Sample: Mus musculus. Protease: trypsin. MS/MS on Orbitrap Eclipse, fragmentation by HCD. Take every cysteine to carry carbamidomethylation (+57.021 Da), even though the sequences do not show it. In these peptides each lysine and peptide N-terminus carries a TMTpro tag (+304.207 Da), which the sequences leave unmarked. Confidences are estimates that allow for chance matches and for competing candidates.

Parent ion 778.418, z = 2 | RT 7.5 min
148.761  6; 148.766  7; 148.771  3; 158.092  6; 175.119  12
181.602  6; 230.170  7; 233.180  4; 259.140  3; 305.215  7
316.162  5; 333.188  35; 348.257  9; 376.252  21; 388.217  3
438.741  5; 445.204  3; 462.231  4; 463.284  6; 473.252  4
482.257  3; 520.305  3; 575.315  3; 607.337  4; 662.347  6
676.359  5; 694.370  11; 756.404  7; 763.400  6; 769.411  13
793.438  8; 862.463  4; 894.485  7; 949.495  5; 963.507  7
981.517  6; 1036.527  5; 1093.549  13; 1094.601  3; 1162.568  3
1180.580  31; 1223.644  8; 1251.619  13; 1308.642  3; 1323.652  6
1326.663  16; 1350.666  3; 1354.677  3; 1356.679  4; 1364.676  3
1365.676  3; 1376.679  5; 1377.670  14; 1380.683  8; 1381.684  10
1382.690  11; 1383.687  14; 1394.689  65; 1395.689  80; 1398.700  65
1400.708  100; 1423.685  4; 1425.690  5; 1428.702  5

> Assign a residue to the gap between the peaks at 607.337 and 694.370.
The match is serine (S): gap 87.033, residue mass 87.032.

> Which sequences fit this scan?
ASGSSVTSLEGTR (confidence 99%)

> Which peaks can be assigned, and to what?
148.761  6 ?; 148.766  7 ?; 148.771  3 ?; 158.092  6 y1-NH3; 175.119  12 y1
181.602  6 ?; 230.170  7 ?; 233.180  4 ?; 259.140  3 y2-NH3; 305.215  7 cleaved tag
316.162  5 y3-NH3; 333.188  35 y3; 348.257  9 a1; 376.252  21 b1; 388.217  3 ?
438.741  5 ?; 445.204  3 y4-NH3; 462.231  4 y4; 463.284  6 b2; 473.252  4 ?
482.257  3 ?; 520.305  3 b3; 575.315  3 y5; 607.337  4 b4; 662.347  6 y6
676.359  5 b5-H2O; 694.370  11 b5; 756.404  7 ?; 763.400  6 y7; 769.411  13 precursor-H2O²⁺
793.438  8 b6; 862.463  4 y8; 894.485  7 b7; 949.495  5 y9; 963.507  7 b8-H2O
981.517  6 b8; 1036.527  5 y10; 1093.549  13 y11; 1094.601  3 b9; 1162.568  3 y12-H2O
1180.580  31 y12; 1223.644  8 b10; 1251.619  13 ?; 1308.642  3 ?; 1323.652  6 ?
1326.663  16 ?; 1350.666  3 ?; 1354.677  3 ?; 1356.679  4 ?; 1364.676  3 ?
1365.676  3 ?; 1376.679  5 ?; 1377.670  14 ?; 1380.683  8 ?; 1381.684  10 ?
1382.690  11 ?; 1383.687  14 ?; 1394.689  65 ?; 1395.689  80 ?; 1398.700  65 ?
1400.708  100 ?; 1423.685  4 ?; 1425.690  5 ?; 1428.702  5 ?

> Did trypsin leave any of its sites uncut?
Count: 0.

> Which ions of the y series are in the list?
y1, y3, y4, y5, y6, y7, y8, y9, y10, y11 and y12.